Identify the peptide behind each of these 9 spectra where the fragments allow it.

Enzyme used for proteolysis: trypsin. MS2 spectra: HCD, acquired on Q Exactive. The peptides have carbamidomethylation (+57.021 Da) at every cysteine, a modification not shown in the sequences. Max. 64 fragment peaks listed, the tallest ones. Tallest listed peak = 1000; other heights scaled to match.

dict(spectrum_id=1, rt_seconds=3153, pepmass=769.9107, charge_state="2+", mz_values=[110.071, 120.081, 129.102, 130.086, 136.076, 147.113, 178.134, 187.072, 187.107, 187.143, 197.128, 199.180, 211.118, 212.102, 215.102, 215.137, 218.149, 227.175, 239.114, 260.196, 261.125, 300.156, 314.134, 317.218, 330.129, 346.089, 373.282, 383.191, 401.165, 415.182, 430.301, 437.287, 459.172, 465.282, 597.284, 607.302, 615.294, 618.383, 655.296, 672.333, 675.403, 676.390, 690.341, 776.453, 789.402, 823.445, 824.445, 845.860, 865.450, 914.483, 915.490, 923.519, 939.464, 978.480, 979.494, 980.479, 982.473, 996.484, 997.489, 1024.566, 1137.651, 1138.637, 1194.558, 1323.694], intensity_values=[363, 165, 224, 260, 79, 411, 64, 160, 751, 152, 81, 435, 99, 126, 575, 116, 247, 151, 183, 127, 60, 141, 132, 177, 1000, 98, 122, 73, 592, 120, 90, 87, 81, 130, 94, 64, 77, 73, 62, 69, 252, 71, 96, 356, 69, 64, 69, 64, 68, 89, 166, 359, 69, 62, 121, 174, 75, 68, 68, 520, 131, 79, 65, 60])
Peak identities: y1 +K (147.11), y2 +A (218.15), y3 +V (317.22), y4 +L (430.30), y6 +ST (618.38), y7 +G (675.40), y8 +T (776.45), y9 +F (923.52), y10 +T (1024.57), y11 +L (1137.65), b2 +DV (215.10), b3 +D (330.13), b4 +A (401.17), b6 +LT (615.29), y1-H2O (129.10), y1-NH3 (130.09), b6-H2O (597.28), a2 (187.11), internal DA (187.07), internal LT-CO (187.14), internal LT-H2O (197.13), internal LT (215.14), internal DAL (300.16), imm F (120.08)
Peptide call: DVDALTFTGSTLVAK with an M+1 precursor
Chance of being right: 0.99

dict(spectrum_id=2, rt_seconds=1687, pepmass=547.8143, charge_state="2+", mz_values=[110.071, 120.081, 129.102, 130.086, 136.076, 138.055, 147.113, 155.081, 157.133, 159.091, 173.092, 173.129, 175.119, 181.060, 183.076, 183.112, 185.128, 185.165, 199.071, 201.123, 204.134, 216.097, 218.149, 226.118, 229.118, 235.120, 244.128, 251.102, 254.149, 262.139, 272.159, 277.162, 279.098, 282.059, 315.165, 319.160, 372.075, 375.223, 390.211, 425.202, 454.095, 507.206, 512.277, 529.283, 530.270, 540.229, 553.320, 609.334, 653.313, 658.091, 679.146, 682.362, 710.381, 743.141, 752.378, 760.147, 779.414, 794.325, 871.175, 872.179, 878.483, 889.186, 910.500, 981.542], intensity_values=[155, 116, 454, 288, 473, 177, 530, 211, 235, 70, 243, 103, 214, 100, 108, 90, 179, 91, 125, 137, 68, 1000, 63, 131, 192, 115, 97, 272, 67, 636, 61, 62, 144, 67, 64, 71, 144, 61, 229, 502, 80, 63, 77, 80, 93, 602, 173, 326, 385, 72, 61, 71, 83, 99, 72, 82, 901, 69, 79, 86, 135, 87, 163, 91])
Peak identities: y1 +K (147.11), y2 +D (262.14), y3 +L (375.22), y4 +H (512.28), y5 +P (609.33), y6 +T (710.38), y8 +SL (910.50), y9 +A (981.54), b2 +IA (185.13), b3 +S (272.16), y1-H2O (129.10), y1-NH3 (130.09), y2-H2O (244.13), b3-H2O (254.15), a2 (157.13), imm H (110.07)
Peptide call: IASLTPHLDK
Chance of being right: 0.99

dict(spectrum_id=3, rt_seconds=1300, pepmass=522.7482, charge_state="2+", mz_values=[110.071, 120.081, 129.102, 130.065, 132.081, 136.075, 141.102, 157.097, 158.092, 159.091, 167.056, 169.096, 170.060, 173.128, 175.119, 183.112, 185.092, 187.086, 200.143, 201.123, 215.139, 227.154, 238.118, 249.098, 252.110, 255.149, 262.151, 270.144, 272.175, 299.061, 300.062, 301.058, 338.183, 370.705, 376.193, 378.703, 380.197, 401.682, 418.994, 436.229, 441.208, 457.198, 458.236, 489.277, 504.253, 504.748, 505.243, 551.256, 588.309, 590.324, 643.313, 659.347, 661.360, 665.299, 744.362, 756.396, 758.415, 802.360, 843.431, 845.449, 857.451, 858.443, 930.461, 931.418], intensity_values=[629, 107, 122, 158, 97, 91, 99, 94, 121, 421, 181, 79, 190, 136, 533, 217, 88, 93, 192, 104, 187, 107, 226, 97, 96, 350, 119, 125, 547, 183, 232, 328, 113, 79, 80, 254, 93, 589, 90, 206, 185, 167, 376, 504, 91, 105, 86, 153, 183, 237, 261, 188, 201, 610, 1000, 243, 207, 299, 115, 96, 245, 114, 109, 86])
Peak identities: y1 +R (175.12), y3 +NF (436.23), y4 +D (551.26), y5 +N (665.30), y6 +H (802.36), y6++ (401.68), y1-NH3 (158.09), y7-H2O++ (457.20), a2 (215.14), imm H (110.07), imm F (120.08)
Peptide call: IEHNDNFR
Chance of being right: 0.99

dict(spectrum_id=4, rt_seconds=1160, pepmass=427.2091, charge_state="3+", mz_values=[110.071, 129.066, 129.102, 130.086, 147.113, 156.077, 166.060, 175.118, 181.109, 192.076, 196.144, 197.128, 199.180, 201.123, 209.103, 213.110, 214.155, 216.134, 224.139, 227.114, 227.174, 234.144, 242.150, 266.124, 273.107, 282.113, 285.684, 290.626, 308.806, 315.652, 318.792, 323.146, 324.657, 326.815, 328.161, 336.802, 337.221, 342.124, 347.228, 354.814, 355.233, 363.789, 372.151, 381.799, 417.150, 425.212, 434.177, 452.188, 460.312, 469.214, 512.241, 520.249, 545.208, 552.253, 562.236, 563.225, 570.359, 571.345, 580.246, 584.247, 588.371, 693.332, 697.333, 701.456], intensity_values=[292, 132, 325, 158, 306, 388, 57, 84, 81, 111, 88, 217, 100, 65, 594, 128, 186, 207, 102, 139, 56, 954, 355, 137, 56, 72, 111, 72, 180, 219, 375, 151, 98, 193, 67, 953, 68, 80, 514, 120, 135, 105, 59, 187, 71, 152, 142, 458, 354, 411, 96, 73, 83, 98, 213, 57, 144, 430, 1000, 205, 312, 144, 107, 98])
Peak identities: y1 +H (156.08), y2 +A (227.11), y3 +T (328.16), y4 +P (425.21), y4++ (213.11), y5 +S (512.24), b3 +M(ox)GH (342.12), b5 +IE (584.25), b6 +L (697.33), y2-H2O (209.10), b5-CH4SO (520.25), imm H (110.07)
Peptide call: M(ox)GHIELASPTAH
Chance of being right: 0.80
Next best: MGH(ox)IELASPTAH - 0.10
Same sequence; the site is what is uncertain.

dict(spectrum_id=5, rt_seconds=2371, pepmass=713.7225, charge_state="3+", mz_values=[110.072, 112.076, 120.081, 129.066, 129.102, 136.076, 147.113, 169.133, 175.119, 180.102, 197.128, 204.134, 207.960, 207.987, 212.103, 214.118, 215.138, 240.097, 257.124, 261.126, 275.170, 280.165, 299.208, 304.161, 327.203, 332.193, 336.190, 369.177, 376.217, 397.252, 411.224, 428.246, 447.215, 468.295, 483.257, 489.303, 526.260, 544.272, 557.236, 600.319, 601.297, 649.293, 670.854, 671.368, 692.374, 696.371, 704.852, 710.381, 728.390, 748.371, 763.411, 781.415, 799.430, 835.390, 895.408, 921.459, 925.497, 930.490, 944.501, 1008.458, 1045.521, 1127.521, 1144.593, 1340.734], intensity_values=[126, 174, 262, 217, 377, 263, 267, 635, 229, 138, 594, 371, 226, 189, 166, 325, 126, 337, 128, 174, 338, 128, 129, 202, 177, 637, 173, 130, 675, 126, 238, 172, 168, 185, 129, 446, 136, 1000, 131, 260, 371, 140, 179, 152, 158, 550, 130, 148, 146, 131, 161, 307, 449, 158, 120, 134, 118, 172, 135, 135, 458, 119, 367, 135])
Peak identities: no assignments
Peptide call: no confident match

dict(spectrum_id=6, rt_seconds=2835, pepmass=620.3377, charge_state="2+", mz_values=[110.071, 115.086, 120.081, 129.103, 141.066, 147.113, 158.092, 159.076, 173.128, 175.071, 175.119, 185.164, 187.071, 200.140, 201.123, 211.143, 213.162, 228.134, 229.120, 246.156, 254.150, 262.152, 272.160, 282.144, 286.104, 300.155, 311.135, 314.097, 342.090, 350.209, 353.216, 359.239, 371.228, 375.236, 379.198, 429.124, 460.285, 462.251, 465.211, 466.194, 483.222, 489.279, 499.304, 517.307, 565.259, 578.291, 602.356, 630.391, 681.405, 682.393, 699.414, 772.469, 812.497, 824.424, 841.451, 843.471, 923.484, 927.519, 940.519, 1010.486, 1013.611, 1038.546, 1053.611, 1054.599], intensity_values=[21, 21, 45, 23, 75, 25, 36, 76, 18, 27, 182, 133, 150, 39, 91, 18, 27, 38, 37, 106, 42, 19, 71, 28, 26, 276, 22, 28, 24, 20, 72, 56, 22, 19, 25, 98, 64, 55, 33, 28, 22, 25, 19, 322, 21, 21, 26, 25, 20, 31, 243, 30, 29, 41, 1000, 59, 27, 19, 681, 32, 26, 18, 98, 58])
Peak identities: y1 +R (175.12), y2 +A (246.16), y3 +I (359.24), y4 +T (460.29), y5 +G (517.31), y6 +L (630.39), y8 +NN(-nh3) (841.45), y9 +V (940.52), y10 +L (1053.61), b2 +AD (187.07), b3 +L (300.16), y1-NH3 (158.09), y8-NH3 (824.42), y9-NH3 (923.48), y9-NH3++ (462.25), b3-H2O (282.14), a2 (159.08), a3 (272.16), internal DL-CO (201.12), internal DL (229.12), internal VNN(-nh3) (311.14)
Peptide call: ADLVNN(-nh3)LGTIAR
Chance of being right: 0.35
Next best: ADLVN(-nh3)NLGTIAR - 0.35
Same sequence; the site is what is uncertain.

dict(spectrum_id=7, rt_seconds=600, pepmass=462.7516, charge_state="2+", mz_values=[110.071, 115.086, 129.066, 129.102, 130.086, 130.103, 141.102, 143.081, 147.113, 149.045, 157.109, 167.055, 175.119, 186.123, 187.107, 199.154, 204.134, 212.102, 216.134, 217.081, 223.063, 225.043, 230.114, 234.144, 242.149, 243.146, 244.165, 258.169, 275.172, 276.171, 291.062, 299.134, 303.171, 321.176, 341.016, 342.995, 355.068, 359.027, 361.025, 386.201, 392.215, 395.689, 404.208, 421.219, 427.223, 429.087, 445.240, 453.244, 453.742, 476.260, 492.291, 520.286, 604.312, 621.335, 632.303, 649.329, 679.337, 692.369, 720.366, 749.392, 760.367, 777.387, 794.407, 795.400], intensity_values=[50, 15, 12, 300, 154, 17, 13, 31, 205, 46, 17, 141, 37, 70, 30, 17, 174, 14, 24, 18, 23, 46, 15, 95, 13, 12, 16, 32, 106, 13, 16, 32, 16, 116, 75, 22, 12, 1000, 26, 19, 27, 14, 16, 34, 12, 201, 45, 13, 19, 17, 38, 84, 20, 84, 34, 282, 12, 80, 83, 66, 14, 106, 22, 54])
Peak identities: y1 +K (147.11), y2 +G (204.13), y3 +A (275.17), b3 +RYT (421.22), b4 +V (520.29), b5 +E (649.33), b6 +A (720.37), b7 +G (777.39), y1-H2O (129.10), y1-NH3 (130.09), y2-H2O (186.12), y2-NH3 (187.11), y4-H2O (386.20), b5-NH3 (632.30), b7-NH3 (760.37), a4 (492.29), a5 (621.34), a6 (692.37), a7 (749.39), precursor-H2O++ (453.24), y1-H2O isotope (130.10), precursor-H2O++ isotope (453.74)
Peptide call: RYTVEAGK with an M+1 precursor
Chance of being right: 0.99

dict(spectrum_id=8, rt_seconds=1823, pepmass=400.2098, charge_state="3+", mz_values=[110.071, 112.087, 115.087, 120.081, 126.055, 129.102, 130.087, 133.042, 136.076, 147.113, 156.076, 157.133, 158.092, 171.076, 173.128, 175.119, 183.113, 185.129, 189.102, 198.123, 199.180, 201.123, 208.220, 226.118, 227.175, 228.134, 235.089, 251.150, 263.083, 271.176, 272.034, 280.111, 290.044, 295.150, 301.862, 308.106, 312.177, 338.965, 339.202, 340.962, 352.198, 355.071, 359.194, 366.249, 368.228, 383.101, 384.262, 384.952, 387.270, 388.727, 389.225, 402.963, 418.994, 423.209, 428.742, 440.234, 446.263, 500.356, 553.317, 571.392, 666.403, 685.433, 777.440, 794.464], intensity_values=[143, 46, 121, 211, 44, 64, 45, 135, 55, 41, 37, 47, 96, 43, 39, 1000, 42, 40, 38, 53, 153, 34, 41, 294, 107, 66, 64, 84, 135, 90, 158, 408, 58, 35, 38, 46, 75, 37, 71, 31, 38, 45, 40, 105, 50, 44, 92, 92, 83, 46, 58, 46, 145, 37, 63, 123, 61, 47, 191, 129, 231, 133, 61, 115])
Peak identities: y1 +R (175.12), y2 +H (312.18), y3 +Q (440.23), y4 +L (553.32), y5 +I (666.40), y6 +Q (794.46), y7++ +P (446.26), b2 +CF (308.11), y1-NH3 (158.09), y2-NH3 (295.15), y3-NH3 (423.21), y6-NH3 (777.44), y6-NH3++ (389.23), a1 (133.04), a2 (280.11), internal PQ-CO (198.12), internal IL-CO (199.18), internal PQ (226.12), internal IL (227.18), internal PQI (339.20), imm H (110.07), imm R-NH3 (112.09), imm F (120.08)
Peptide call: CFPQILQHR
Chance of being right: 0.99

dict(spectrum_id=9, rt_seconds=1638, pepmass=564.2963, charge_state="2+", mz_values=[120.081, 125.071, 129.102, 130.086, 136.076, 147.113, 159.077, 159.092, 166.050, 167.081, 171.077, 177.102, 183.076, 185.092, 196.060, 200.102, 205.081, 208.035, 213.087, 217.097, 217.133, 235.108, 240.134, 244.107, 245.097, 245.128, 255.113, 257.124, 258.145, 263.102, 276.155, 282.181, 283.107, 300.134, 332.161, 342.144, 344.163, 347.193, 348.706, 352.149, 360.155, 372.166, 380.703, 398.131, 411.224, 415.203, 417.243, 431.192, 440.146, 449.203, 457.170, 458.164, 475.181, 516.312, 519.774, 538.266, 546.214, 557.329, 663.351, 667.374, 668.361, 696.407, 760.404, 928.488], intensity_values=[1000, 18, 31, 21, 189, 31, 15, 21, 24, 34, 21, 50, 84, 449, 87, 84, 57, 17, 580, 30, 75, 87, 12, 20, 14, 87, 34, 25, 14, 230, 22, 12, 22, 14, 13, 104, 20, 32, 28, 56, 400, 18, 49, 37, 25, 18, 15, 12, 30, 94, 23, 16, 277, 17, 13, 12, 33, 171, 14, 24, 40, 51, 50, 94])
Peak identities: y1 +K (147.11), y2 +E (276.16), y3 +A (347.19), y5 +PL (557.33), y8 +GWQ (928.49), b2 +AQ (200.10), b3 +G (257.12), y1-H2O (129.10), y1-NH3 (130.09), y2-H2O (258.15), y6-H2O (667.37), y6-NH3 (668.36), y9-H2O++ (519.77), b2-NH3 (183.08), imm W (159.09)
Peptide call: AQGWQPLAEK
Chance of being right: 0.90